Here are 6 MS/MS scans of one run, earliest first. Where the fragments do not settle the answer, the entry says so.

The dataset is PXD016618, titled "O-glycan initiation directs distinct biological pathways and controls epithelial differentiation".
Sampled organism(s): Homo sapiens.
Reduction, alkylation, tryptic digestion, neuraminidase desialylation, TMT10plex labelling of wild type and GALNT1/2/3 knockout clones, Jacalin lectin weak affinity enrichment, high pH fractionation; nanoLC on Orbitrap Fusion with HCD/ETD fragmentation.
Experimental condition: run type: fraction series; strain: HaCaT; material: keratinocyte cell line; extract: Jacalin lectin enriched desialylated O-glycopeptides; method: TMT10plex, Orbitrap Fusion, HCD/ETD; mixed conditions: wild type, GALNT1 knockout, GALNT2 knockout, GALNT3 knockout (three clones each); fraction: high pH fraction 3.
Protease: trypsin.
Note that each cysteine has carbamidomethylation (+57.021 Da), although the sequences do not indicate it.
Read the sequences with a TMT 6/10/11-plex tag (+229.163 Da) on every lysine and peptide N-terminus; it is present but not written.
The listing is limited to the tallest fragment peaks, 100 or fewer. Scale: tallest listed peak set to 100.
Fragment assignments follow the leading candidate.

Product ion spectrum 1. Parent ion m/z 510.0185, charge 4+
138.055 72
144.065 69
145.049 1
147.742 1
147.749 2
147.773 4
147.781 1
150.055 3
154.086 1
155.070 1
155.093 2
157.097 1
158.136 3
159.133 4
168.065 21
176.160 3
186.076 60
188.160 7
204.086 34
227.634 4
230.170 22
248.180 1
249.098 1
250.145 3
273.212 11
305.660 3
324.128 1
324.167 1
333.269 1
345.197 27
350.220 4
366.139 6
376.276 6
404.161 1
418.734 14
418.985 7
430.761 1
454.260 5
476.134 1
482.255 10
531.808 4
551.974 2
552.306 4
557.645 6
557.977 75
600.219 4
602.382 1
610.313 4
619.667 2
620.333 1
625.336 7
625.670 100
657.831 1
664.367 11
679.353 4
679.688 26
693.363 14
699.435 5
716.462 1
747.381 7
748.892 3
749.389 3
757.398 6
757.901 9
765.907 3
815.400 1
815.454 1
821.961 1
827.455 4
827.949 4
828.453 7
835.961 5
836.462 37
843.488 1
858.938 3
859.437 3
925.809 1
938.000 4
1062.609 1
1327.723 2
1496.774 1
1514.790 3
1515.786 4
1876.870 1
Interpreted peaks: 376.276 y1; 716.462 y4; 430.761 y6(2+); 1062.609 y8; 531.808 y8(2+); 1327.723 y10; 664.367 y10(2+); 345.197 b1; 482.255 b2; 610.313 b3; 305.660 b3(2+); 602.382 y3-17; 699.435 y4-17; 350.220 y4-17(2+); 843.488 y6-17; 454.260 a2; 138.055 ox HexNAc fragment; 144.065 ox HexNAc fragment; 168.065 ox HexNAc-2H2O; 186.076 ox HexNAc-H2O; 204.086 ox HexNAc; 366.139 ox HexHexNAc; 418.734 Y0(4+); 557.977 Y0(3+); 625.670 Y1(3+); 836.462 Y0(2+); 938.000 Y1(2+); 679.688 p(3+); 230.170 whole tag; 418.985 Y0(4+) 13C
Sequence: DHQTTGSPSRK and O-linked sugar of composition HexNAc1Hex1 (+365.132 Da), position not fixed by the fragments - 90%
Neutral mass: 2036.045 Da

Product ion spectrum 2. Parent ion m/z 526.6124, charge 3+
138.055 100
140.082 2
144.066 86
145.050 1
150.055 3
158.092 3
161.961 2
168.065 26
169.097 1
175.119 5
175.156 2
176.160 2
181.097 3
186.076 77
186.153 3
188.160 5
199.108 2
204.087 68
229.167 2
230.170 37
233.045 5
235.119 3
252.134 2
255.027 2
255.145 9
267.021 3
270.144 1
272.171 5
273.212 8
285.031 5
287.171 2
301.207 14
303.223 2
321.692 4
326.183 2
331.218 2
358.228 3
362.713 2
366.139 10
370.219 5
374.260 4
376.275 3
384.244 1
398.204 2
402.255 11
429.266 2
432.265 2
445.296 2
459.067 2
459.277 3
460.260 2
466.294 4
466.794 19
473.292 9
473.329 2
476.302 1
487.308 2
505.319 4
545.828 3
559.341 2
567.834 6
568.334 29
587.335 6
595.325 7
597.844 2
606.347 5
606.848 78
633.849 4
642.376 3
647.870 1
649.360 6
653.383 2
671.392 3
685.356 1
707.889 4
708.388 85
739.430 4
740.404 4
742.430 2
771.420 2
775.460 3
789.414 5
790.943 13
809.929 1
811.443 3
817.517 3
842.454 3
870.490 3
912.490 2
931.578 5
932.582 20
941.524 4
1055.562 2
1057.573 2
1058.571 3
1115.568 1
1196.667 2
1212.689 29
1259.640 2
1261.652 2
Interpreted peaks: 175.119 y1; 272.171 y2; 740.404 y7; 811.443 y8; 912.490 y9; 301.207 b1; 402.255 b2; 473.292 b3; 671.392 b5; 742.430 b6; 870.490 b7; 941.524 b8; 158.092 y1-17; 255.145 y2-17; 326.183 y3-17; 384.244 b2-18; 653.383 b5-18; 273.212 a1; 374.260 a2; 445.296 a3; 138.055 ox HexNAc fragment; 144.066 ox HexNAc fragment; 168.065 ox HexNAc-2H2O; 186.076 ox HexNAc-H2O; 204.087 ox HexNAc; 366.139 ox HexHexNAc; 606.848 Y0(2+); 708.388 Y1(2+); 1212.689 Y0; 789.414 p(2+); 169.097 int AP; 181.097 int PT-18; 199.108 int PT; 252.134 int TAP-18; 270.144 int TAP; 398.204 int PTAQ; 230.170 whole tag
Sequence: ATAPTAQAPR + O-linked sugar of composition HexNAc1Hex1 (+365.132 Da) (site open) - 90%
Neutral mass: 1576.815 Da

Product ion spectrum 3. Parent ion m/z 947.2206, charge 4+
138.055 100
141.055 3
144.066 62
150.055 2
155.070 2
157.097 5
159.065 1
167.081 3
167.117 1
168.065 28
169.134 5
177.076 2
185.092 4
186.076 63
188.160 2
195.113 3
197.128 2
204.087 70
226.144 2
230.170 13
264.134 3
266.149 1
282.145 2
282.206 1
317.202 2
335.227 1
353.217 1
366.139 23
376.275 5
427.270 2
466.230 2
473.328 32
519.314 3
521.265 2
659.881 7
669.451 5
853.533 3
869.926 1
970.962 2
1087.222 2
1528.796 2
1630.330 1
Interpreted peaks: none made
Sequence: none found
Neutral mass: 3784.853 Da

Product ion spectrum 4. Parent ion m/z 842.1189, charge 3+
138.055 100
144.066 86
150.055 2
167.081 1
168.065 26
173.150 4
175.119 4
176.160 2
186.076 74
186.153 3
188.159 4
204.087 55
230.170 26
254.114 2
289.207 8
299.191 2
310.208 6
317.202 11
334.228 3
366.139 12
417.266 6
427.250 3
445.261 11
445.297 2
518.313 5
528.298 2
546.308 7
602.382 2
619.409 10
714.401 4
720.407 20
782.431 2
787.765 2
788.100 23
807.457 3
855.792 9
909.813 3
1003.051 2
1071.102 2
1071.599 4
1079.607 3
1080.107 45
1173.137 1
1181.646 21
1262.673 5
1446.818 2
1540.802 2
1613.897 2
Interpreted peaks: 175.119 y1; 619.409 y3; 310.208 y3(2+); 1613.897 y13; 807.457 y13(2+); 317.202 b1; 445.261 b2; 546.308 b3; 714.401 b5; 1540.802 b13; 602.382 y3-17; 427.250 b2-18; 528.298 b3-18; 289.207 a1; 417.266 a2; 518.313 a3; 138.055 ox HexNAc fragment; 144.066 ox HexNAc fragment; 168.065 ox HexNAc-2H2O; 186.076 ox HexNAc-H2O; 204.087 ox HexNAc; 366.139 ox HexHexNAc; 720.407 Y0(3+); 788.100 Y1(3+); 1080.107 Y0(2+); 1181.646 Y1(2+); 1262.673 p(2+); 445.297 int SK; 230.170 whole tag
Sequence: SQTPAPSSEVVLDSKR with O-linked sugar of composition HexNAc1Hex1 (+365.132 Da) (unlocalised) - 90%
Neutral mass: 2523.335 Da

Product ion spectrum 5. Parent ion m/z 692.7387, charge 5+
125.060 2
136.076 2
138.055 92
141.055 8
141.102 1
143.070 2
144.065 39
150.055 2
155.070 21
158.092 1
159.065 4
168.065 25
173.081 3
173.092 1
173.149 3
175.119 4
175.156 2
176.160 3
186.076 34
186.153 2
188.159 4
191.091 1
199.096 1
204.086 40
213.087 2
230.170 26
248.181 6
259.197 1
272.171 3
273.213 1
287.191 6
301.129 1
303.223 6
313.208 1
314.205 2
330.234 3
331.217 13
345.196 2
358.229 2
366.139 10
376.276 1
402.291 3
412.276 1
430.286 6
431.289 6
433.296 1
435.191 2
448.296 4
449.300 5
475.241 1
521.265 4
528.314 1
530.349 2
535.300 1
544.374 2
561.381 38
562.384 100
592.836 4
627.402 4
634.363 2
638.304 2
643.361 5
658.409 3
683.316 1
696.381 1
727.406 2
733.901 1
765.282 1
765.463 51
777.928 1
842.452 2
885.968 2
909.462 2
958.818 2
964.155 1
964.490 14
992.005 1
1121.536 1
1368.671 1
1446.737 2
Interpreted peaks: 175.119 y1; 475.241 y3; 638.304 y4; 909.462 y7; 1121.536 y9; 287.191 b1; 358.229 b2; 528.314 b6(2+); 592.836 b7(2+); 643.361 b8(2+); 727.406 b10(2+); 777.928 b11(2+); 842.452 b12(2+); 885.968 b13(2+); 992.005 b15(2+); 158.092 y1-17; 259.197 a1; 330.234 a2; 138.055 ox HexNAc fragment; 144.065 ox HexNAc fragment; 168.065 ox HexNAc-2H2O; 186.076 ox HexNAc-H2O; 204.086 ox HexNAc; 366.139 ox HexHexNAc; 964.490 Y0(3+); 173.092 int AT; 213.087 int PD; 301.129 int YH; 136.076 imm(Y); 230.170 whole tag
Sequence: GAPNKEETPATESPDTGLYYHR and O-linked sugar of composition HexNAc2Hex1 (+568.212 Da), position not fixed by the fragments - 90%
Neutral mass: 3458.657 Da

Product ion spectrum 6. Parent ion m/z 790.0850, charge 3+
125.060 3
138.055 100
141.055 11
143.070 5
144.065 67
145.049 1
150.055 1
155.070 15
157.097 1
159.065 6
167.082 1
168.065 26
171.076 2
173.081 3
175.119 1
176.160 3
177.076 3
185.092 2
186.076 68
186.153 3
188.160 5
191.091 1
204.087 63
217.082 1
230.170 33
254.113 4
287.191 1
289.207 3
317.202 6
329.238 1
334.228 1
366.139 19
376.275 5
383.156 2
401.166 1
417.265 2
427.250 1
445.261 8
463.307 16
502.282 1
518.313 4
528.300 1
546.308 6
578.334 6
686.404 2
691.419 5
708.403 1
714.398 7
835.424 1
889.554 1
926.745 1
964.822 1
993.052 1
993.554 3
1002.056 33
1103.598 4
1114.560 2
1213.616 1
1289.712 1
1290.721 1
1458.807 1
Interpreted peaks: 376.275 y1; 463.307 y2; 578.334 y3; 691.419 y4; 889.554 y6; 1289.712 y10; 317.202 b1; 445.261 b2; 546.308 b3; 714.398 b5; 1114.560 b9; 1213.616 b10; 427.250 b2-18; 528.300 b3-18; 289.207 a1; 417.265 a2; 518.313 a3; 686.404 a5; 138.055 ox HexNAc fragment; 144.065 ox HexNAc fragment; 168.065 ox HexNAc-2H2O; 186.076 ox HexNAc-H2O; 204.087 ox HexNAc; 366.139 ox HexHexNAc; 1002.056 Y0(2+); 1103.598 Y1(2+); 157.097 int PS-28; 167.082 int PS-18; 185.092 int PS; 217.082 int SE; 401.166 int PSSE; 230.170 whole tag; 1290.721 y10 13C
Sequence: SQTPAPSSEVVLDSK and O-linked sugar of composition HexNAc1Hex1 (+365.132 Da), position not fixed by the fragments - 90%
Neutral mass: 2367.233 Da